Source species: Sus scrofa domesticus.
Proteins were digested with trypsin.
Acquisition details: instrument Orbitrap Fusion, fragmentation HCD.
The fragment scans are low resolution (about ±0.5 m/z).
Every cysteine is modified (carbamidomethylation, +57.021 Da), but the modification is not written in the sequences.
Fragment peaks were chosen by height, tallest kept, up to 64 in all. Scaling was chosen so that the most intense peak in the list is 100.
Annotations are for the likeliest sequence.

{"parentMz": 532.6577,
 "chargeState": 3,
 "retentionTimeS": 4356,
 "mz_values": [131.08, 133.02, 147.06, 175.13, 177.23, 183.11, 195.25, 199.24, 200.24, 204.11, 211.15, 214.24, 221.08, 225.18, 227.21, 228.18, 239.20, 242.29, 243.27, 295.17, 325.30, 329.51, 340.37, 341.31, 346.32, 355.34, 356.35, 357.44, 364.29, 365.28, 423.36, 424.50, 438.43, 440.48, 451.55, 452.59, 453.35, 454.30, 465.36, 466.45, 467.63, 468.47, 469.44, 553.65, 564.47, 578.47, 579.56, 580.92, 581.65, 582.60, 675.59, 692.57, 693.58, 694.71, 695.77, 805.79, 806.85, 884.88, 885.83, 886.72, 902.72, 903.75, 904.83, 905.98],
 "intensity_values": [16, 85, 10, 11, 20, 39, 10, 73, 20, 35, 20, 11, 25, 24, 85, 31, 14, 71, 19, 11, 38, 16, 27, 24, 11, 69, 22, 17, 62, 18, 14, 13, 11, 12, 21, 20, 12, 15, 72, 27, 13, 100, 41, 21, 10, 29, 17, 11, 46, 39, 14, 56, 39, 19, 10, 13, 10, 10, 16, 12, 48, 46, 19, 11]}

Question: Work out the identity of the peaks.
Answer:
147.06	y1
204.11	y2
364.29	y3
465.36	y4
578.47	y5
692.57	y6
902.72	y8
227.21	b2
340.37	b3
468.47	b4
581.65	b5
346.32	y3-H2O
564.47	b5-NH3
199.24	a2
365.28	y3 isotope
466.45	y4 isotope
469.44	b4 isotope

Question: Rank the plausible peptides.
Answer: IILQILPLNLTCGK (prob. 99%)

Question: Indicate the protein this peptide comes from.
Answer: Carbohydrate-binding protein AQN-3 (P24020), residues 42 to 55; the same sequence is also encoded elsewhere (other genes: 9).

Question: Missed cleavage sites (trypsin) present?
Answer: No missed sites.